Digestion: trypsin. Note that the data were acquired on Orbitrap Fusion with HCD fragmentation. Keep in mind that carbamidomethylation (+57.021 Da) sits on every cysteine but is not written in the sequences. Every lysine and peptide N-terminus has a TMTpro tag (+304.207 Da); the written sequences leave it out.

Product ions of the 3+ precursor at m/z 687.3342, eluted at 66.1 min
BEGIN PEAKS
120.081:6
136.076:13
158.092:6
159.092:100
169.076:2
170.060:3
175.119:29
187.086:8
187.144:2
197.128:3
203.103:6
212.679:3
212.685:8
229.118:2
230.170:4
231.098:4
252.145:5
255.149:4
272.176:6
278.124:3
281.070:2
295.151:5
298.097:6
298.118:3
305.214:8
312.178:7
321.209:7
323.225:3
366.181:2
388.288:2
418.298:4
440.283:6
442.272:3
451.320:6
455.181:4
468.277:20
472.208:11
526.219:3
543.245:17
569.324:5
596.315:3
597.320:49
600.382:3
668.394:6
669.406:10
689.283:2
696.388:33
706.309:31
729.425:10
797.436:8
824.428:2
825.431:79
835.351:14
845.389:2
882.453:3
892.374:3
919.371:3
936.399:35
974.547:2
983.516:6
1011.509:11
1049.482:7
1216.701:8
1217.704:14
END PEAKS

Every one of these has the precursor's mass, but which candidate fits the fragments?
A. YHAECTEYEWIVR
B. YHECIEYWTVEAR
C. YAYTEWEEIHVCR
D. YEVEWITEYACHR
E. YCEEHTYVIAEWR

YEVEWITEYACHR, labeled D. Totals of matched b and y ions: 2 for A, 2 for B, 2 for C, 13 for D and 2 for E.

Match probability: 99%
Identified fragments: 136.076: imm Y | 158.092: y1-17 | 159.092: imm W | 175.119: y1 | 203.103: internal TE-28 | 229.118: internal EV | 231.098: internal TE | 295.151: y2-17 | 298.097: internal CH | 305.214: tag ion | 312.178: y2 | 440.283: a1 | 455.181: y3-17 | 468.277: b1 | 472.208: y3 | 526.219: y4-17 | 543.245: y4 | 569.324: a2 | 597.320: b2 | 668.394: a3 | 689.283: y5-17 | 696.388: b3 | 706.309: y5 | 797.436: a4 | 825.431: b4 | 835.351: y6 | 919.371: y7-17 | 936.399: y7 | 983.516: a5 | 1011.509: b5 | 1049.482: y8